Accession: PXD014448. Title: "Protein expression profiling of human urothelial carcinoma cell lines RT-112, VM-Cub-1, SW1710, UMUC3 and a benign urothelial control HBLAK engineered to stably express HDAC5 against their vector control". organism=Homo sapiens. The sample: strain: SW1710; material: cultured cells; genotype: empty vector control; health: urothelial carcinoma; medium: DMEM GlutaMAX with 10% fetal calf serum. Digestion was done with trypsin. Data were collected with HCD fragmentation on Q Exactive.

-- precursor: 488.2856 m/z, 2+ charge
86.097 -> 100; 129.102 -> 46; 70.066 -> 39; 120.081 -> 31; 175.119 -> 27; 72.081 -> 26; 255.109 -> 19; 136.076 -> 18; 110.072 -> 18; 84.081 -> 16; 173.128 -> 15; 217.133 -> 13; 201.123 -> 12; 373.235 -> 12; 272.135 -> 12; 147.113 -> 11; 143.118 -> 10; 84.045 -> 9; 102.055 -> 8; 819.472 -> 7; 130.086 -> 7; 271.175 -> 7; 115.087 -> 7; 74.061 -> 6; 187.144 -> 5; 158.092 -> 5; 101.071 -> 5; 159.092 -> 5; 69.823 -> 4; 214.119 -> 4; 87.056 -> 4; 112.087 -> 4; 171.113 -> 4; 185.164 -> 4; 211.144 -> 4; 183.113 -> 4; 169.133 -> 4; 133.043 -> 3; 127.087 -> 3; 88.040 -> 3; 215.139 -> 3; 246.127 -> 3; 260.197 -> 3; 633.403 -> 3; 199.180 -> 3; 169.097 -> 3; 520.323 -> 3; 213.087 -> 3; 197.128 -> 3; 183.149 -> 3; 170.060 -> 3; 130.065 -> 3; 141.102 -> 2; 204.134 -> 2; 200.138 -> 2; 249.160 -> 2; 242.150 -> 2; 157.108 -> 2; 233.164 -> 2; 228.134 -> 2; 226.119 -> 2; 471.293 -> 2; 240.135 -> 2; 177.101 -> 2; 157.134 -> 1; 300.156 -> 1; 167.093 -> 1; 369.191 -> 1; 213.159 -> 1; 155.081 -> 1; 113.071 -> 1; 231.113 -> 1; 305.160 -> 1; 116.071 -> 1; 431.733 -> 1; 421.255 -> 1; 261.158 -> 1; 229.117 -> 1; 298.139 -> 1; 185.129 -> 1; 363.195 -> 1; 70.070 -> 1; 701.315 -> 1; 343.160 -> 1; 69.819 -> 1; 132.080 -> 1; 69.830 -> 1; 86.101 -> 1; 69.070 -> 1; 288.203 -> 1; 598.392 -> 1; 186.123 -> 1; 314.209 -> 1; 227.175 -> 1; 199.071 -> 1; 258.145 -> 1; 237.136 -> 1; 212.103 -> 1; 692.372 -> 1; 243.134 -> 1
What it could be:
  (cam)-VGEIVVFR | medium
Measured neutral mass: 974.557 Da
Labelled peaks: immonium L/I = 86.097; a1 = 129.102; immonium F = 120.081; y1 = 175.119; immonium V = 72.081; immonium E-H2O = 84.045; immonium E = 102.055; y7 = 819.472; y1-NH3 = 158.092; b2 = 214.119; immonium R-NH3 = 112.087; int IV-CO = 185.164; int EI-CO = 215.139; y5 = 633.403; y4 = 520.323; y1-H2O = 157.108; int GEI = 300.156; int IV = 213.159; y2-NH3 = 305.160; y3 = 421.255; b3 = 343.160; a2 = 186.123; int EI = 243.134